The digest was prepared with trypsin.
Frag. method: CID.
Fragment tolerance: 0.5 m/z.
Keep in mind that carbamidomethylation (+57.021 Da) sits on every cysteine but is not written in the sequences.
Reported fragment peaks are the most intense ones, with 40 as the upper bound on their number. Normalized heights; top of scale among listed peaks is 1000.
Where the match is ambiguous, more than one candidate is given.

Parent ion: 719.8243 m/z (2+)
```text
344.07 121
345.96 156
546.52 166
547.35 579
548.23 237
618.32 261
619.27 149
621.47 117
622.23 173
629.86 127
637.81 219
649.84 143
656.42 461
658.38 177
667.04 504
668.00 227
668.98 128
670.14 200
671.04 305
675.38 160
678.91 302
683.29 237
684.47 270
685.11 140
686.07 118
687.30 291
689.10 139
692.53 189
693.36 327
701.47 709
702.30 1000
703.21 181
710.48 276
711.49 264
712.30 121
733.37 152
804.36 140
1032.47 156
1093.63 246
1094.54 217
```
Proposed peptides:
* YGGENNADGEALTK: 0.90
Calculated monoisotopic mass: 1437.6372 Da | Precursor mass error: -2.2 ppm | Share of listed intensity explained: 7% | Backbone bonds with an ion: 4 of 13 | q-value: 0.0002 | Precursor neutral mass: 1437.634 Da
Peak assignments: 618.32 -> y6, 733.37 -> y7, 804.36 -> y8, 1032.47 -> y10